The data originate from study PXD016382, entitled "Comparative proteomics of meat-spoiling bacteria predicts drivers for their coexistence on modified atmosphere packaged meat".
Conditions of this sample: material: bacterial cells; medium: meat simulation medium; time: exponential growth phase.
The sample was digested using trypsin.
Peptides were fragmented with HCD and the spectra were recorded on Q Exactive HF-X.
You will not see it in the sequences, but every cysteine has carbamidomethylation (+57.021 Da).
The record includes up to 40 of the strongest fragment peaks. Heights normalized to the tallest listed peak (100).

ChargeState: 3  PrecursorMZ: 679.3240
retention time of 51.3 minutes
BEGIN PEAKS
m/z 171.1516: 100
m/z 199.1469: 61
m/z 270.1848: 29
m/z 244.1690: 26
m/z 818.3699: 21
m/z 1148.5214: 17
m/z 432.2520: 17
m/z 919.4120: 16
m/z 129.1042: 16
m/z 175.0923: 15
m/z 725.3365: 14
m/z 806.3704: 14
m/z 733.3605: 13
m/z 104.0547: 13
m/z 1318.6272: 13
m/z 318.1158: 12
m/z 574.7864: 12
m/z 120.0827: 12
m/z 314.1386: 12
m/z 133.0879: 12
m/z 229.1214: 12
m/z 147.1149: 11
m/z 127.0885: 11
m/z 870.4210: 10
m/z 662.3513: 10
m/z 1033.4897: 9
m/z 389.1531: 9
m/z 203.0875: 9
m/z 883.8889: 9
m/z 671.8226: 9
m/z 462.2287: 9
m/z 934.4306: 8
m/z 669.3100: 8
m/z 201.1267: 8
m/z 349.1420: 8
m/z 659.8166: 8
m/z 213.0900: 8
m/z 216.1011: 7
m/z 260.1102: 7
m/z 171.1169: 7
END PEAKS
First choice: VVAMGEMGLDYHWDTSPK [confident, 99%]
Modifications: none | Molecular formula: C90H134N22O28S2 | Calculated mass: 2034.9179 Da | Bonds covered: 12 of 17 | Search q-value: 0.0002
Ions assigned: a2 (171.1516), b2 (199.1469), b3 (270.1848), y2 (244.1690), y14 2+ (818.3699), y9 (1148.5214), y4 (432.2520), y16 2+ (919.4120), y1-H2O (129.1042), internal AM-CO (175.0923), y12 2+ (725.3365), y6 (733.3605), imm. M (104.0547), y11 (1318.6272), internal MGE (318.1158), internal LD (229.1214), y1 (147.1149), y7 (870.4210), y8 (1033.4897), internal AMGE (389.1531), internal AM (203.0875), y15 2+ (883.8889), internal LD-CO (201.1267), y11 2+ (659.8166), internal AMG (260.1102), internal VA (171.1169)